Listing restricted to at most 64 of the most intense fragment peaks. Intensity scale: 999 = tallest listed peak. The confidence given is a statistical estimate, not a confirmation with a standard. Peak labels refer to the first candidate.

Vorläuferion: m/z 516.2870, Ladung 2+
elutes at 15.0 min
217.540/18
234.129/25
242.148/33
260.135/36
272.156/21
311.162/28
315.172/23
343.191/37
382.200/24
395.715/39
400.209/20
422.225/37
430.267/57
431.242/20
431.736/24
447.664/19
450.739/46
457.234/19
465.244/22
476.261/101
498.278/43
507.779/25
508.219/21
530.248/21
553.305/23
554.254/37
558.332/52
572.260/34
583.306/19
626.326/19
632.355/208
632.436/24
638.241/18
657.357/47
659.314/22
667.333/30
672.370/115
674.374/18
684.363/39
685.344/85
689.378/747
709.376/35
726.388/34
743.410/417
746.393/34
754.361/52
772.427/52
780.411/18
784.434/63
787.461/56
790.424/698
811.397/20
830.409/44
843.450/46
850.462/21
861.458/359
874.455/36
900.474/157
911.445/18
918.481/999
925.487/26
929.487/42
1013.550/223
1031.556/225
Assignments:
476.261: y4
632.355: y6 +GV
689.378: y7 +G
790.424: y8 +T
395.715: y8^2+
861.458: y9 +A
918.481: y10 +G
242.148: b3 +LGA
343.191: b4 +T
457.234: b6 +GG
685.344: b8 +VE
843.450: y9-H2O
422.225: y9-H2O^2+
900.474: y10-H2O
450.739: y10-H2O^2+
382.200: b5-H2O
667.333: b8-H2O
780.411: b9-H2O
1031.556: p
Best candidate: LGATGGVEISK
Match probability: 99%
Molecular formula: C44H78N12O16; Theoretical neutral mass: 1030.5659 Da; Matched intensity: 65%; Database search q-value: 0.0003; Measured neutral mass: 1030.559 Da; Stretches of unproven order: I9-K11

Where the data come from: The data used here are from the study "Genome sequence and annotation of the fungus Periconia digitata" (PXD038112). The material is from Periconia digitata. Sample conditions: strain: Y3 (CNCM I-4278); material: mycelium. The peptides come from proteins digested with trypsin. The spectra were recorded on timsTOF Pro.